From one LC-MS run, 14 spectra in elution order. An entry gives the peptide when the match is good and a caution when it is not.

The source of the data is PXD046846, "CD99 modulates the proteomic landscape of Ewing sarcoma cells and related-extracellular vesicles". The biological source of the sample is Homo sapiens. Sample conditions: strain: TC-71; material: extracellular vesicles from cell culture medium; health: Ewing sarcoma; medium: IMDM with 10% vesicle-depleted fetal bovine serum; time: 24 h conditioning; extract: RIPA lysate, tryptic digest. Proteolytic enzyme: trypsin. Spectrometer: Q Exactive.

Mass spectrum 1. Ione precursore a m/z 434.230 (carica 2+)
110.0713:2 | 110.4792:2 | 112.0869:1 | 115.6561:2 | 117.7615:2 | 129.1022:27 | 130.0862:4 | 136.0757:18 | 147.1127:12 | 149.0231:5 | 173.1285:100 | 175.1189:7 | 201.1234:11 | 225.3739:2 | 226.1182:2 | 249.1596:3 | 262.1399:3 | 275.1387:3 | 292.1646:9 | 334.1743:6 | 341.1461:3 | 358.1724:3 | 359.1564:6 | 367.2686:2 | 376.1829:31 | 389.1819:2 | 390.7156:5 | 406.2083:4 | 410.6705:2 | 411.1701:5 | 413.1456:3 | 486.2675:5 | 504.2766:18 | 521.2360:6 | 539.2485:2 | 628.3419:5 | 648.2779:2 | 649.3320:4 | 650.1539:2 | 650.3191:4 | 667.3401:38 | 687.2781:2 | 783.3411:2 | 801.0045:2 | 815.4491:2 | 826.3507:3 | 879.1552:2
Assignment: unassigned
Observed mass: 866.445 Da

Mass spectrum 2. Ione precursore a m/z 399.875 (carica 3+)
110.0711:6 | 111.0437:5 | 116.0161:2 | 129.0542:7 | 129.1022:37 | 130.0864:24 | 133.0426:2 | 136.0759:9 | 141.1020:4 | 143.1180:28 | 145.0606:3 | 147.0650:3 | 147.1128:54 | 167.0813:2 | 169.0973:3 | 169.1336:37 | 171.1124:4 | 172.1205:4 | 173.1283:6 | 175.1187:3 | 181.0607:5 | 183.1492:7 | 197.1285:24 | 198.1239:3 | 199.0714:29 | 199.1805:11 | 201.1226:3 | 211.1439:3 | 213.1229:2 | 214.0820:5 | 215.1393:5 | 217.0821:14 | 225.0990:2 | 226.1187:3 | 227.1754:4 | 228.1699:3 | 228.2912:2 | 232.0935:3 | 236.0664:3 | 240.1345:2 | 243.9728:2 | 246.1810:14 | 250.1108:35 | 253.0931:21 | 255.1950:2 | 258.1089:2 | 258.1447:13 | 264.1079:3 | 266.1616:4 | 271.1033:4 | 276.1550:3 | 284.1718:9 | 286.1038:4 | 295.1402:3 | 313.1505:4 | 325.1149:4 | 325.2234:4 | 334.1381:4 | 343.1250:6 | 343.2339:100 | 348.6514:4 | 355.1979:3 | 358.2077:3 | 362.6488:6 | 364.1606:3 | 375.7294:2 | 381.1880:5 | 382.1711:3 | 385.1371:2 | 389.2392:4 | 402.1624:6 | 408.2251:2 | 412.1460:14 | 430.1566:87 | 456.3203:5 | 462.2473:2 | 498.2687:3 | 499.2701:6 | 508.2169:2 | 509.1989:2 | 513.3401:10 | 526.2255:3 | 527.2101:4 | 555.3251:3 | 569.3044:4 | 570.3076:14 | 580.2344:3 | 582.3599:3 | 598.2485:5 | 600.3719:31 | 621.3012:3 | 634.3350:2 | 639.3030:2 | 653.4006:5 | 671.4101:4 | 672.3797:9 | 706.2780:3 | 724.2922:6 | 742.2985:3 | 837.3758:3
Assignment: unknown
Observed mass: 1196.603 Da

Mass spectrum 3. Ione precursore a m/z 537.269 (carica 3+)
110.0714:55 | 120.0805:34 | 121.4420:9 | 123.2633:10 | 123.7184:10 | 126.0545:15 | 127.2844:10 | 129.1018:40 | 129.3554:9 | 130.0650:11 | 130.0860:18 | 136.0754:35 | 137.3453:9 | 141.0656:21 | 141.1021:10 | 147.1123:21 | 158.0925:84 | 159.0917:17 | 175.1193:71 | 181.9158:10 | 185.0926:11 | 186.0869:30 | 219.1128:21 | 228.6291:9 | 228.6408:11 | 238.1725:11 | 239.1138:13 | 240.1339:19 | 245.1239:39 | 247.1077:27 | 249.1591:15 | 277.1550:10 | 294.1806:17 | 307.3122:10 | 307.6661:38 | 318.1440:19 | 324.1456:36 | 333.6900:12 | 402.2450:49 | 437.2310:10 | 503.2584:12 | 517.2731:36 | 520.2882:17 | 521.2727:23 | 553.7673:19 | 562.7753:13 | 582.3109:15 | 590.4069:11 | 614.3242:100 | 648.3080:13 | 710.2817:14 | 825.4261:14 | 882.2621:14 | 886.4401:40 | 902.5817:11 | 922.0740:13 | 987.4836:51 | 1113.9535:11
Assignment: unassigned
Observed mass: 1608.785 Da

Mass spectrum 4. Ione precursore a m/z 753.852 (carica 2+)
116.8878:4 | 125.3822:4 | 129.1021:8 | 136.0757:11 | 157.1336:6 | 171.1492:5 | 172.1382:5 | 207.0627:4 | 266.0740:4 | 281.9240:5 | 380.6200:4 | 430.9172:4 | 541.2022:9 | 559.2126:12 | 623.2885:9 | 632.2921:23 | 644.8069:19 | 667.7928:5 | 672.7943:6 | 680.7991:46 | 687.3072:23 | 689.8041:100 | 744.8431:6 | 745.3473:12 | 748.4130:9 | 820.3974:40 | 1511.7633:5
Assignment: unidentified
Observed mass: 1505.689 Da

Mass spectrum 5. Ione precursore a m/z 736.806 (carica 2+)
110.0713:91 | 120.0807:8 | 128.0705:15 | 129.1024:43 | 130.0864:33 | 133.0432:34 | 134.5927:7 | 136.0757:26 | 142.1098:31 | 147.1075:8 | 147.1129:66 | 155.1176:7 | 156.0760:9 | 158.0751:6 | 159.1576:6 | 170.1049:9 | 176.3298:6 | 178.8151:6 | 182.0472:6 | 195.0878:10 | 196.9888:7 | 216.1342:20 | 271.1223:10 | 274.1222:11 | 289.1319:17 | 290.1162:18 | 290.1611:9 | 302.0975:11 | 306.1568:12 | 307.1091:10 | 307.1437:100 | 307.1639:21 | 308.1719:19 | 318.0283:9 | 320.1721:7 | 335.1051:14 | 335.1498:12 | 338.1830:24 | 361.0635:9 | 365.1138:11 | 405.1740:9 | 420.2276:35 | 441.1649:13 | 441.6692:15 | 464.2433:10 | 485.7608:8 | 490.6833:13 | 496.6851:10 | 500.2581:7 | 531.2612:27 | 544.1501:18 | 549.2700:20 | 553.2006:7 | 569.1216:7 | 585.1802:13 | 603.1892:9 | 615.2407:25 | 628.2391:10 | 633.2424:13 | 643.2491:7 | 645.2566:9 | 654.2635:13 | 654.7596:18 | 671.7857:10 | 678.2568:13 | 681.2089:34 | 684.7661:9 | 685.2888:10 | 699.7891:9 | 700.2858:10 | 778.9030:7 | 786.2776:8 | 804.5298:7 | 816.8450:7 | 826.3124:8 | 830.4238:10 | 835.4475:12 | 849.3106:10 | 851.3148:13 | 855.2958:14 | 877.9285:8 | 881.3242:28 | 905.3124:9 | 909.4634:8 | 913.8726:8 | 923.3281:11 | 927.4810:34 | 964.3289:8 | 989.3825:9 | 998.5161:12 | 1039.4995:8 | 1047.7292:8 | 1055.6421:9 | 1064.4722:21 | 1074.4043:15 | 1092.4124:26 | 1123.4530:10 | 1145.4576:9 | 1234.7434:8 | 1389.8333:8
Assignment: no confident match
Observed mass: 1471.597 Da

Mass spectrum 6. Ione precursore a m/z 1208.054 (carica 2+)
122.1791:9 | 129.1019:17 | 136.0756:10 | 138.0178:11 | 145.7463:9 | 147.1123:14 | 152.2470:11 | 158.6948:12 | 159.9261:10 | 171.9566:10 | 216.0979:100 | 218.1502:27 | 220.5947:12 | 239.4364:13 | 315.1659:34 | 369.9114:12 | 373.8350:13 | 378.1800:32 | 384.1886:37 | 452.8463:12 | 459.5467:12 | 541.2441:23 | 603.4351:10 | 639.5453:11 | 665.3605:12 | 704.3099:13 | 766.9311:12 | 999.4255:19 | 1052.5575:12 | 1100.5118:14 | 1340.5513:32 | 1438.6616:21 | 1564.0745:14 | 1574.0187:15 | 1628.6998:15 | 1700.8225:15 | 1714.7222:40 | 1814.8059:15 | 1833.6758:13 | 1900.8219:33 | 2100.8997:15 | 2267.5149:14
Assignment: unidentified
Observed mass: 2414.093 Da

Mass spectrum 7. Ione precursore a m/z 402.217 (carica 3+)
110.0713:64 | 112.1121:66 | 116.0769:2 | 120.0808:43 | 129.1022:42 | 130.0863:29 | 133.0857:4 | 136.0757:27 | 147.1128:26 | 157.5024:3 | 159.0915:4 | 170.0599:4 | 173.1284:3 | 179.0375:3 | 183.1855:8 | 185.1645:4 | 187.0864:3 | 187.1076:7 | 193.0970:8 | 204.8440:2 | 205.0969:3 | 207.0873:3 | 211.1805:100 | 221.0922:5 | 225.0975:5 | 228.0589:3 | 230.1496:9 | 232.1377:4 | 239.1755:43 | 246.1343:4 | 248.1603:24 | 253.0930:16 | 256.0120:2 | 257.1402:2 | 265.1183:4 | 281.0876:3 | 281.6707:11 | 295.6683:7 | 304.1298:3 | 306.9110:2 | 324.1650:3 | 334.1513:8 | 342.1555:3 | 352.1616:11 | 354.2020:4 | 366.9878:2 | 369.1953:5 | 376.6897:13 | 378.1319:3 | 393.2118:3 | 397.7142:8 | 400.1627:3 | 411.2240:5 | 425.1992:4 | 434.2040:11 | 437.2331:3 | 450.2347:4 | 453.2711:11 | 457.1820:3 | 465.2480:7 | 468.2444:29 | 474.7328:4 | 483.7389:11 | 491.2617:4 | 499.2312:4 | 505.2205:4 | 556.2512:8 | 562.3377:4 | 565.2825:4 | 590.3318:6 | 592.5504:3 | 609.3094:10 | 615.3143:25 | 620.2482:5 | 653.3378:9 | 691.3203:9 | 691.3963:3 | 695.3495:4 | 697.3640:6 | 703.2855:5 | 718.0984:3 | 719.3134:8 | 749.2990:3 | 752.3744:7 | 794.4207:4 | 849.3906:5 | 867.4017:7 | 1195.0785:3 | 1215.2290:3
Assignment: not identified
Observed mass: 1203.629 Da

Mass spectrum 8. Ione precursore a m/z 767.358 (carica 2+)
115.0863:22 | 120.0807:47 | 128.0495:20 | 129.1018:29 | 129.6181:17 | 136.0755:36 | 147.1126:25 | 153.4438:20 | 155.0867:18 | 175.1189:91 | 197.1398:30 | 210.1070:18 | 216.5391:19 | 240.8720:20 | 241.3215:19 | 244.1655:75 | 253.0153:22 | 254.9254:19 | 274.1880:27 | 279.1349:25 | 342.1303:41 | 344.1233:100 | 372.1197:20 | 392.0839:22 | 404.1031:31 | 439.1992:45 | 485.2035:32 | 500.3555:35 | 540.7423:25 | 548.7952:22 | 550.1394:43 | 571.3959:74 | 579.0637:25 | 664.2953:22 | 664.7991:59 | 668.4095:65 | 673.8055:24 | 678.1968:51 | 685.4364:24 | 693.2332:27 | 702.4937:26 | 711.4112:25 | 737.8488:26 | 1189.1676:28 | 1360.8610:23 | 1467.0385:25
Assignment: unidentified
Observed mass: 1532.701 Da

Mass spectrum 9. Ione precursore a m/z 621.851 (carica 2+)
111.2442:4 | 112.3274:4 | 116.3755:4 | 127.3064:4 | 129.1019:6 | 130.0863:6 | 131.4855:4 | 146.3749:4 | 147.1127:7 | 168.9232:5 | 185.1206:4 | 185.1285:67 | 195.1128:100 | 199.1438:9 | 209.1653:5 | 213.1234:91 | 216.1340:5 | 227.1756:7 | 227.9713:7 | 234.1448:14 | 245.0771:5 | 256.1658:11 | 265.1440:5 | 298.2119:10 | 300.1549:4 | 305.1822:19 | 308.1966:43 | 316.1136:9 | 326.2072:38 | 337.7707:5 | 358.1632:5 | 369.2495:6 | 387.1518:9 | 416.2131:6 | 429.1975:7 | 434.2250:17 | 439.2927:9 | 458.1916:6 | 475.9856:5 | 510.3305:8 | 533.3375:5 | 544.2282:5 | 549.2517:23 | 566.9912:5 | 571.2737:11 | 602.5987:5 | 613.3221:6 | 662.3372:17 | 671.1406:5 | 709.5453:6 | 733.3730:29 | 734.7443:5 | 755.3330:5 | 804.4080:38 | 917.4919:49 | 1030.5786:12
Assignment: no reliable match
Observed mass: 1241.687 Da

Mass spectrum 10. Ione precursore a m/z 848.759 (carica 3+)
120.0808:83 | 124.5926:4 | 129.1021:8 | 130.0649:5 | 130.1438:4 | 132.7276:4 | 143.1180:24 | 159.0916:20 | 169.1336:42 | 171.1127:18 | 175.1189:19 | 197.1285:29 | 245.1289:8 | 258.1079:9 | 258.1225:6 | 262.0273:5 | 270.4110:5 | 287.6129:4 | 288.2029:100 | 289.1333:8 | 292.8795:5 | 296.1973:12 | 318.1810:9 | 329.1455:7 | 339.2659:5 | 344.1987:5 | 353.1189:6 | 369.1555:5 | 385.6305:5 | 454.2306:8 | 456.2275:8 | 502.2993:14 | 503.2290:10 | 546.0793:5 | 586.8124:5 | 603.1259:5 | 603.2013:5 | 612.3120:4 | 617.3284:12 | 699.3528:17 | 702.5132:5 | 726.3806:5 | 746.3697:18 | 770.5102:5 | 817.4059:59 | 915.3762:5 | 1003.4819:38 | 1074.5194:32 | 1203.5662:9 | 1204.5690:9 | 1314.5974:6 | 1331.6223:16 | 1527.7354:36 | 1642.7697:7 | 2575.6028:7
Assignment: no reliable match
Observed mass: 2543.255 Da

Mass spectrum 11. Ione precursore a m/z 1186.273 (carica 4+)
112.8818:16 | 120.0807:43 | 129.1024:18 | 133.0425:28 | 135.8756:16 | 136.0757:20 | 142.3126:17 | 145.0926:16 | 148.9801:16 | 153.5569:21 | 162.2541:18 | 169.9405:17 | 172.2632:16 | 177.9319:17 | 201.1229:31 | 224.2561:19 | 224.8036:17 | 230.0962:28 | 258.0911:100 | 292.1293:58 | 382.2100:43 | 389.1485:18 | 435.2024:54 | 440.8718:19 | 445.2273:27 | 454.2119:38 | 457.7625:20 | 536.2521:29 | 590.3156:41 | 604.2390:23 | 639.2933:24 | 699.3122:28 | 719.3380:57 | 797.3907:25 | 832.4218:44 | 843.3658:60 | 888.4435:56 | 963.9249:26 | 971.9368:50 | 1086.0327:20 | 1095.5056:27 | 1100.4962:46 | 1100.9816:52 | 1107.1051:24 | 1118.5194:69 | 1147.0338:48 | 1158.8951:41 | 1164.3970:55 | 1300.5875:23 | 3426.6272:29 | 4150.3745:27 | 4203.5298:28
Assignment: unidentified
Observed mass: 4741.063 Da

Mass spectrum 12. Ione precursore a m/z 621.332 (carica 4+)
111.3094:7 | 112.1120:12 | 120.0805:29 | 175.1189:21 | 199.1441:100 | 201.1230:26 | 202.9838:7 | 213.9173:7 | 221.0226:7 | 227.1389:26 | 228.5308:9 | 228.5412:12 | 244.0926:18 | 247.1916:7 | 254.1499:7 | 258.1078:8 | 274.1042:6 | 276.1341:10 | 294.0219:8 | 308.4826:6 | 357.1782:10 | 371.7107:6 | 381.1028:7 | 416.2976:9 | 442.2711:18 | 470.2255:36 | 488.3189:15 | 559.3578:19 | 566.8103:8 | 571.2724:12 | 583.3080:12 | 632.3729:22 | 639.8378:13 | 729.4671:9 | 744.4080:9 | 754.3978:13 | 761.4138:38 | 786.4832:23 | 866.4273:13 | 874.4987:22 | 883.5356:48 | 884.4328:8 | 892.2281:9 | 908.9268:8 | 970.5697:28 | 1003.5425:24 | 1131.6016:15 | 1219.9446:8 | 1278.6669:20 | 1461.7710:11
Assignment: no peptide assigned
Observed mass: 2481.299 Da
Several fragments fit a peptide of similar m/z: VTASDPLEALGSEGALSPGGLASLLR, 4+, precursor 621.09. Ions: y1+ = 175.12; b2+ = 201.12; y4+ = 488.32; y5+ = 559.36; b6+ = 571.27; y7+ = 729.47; y8+ = 786.48; y9+ = 883.54; b9+ = 884.43; y10+ = 970.57

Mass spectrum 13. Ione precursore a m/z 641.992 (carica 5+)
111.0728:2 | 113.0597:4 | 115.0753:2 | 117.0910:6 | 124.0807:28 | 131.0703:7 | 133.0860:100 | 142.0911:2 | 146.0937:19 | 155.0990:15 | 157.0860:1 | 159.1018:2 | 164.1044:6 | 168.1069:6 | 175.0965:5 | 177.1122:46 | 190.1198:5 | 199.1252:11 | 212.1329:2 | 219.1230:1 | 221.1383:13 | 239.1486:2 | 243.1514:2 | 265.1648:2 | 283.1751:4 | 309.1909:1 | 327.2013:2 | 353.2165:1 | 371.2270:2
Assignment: not identified
Observed mass: 3204.924 Da

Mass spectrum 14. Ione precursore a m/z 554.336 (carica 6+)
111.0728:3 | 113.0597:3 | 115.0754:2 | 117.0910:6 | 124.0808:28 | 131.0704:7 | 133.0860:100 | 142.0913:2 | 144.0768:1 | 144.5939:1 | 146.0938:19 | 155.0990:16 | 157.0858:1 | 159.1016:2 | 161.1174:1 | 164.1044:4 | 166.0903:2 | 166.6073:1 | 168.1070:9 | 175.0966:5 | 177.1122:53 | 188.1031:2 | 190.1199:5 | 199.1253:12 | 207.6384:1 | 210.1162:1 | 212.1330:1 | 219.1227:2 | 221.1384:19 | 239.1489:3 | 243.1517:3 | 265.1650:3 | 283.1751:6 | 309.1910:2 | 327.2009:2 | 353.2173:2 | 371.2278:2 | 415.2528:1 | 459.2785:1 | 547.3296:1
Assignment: not identified
Observed mass: 3319.972 Da